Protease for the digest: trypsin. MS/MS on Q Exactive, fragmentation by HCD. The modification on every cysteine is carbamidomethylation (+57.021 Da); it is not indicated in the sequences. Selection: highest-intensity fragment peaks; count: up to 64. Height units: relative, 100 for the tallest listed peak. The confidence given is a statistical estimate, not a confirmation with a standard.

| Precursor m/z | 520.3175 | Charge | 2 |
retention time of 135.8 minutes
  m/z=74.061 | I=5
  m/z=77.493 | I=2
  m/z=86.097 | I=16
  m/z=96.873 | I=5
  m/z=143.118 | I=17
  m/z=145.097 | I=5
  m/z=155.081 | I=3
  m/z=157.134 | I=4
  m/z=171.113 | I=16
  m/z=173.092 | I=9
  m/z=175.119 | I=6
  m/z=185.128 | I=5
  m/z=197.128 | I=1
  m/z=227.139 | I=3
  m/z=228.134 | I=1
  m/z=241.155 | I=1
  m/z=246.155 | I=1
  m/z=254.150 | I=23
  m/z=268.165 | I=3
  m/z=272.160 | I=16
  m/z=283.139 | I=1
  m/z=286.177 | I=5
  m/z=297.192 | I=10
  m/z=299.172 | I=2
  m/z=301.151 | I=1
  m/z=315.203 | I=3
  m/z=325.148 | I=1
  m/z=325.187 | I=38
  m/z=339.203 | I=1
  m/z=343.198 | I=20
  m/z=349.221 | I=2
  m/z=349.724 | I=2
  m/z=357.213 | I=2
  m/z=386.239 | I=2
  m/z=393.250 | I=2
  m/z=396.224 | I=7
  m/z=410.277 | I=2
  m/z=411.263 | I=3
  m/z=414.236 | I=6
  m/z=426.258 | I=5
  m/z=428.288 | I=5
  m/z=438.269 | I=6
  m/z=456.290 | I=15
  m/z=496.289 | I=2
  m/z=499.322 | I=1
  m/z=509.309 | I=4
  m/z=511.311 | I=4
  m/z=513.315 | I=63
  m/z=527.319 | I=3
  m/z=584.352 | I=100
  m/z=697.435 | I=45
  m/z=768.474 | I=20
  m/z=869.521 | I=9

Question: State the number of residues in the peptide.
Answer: 11 residues.

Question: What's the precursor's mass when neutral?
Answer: The m/z less the proton mass (1.00728), all multiplied by 2, is 1038.620 Da.

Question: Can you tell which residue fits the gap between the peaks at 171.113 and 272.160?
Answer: Taking the difference yields 101.047, in agreement with threonine (T), residue mass 101.048.

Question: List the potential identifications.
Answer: GLTAIAGPLAR (prob. 0.99)

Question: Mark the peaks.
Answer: 513.315: y5 | 697.435: y7 | 325.187: b4-H2O | 254.150: b3-H2O | 343.198: b4 | 768.474: y8 | 143.118: a2 | 171.113: b2 | 272.160: b3 | 86.097: Imm-L/I | 173.092: internal TA | 869.521: y9 | 438.269: b5-H2O | 175.119: y1 | 145.097: internal TA-CO | 185.128: internal AI | 74.061: Imm-T | 426.258: y9-H2O++ | 286.177: internal LTA | 157.134: internal AI-CO | 509.309: b6-H2O | 511.311: p-H2O++ | 527.319: b6 | 268.165: internal GPL | 315.203: a4 | 155.081: internal GP | 496.289: y5-NH3 | 357.213: internal TAIA | 349.221: y7++ | 499.322: a6 | 339.203: internal IAGP | 246.155: y2

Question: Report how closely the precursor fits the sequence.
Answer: Calc. m/z 520.3166, error +1.8 ppm.

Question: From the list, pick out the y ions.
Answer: y1, y2, y5, y7, y8 and y9.

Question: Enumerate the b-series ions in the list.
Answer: b2, b3, b4 and b6.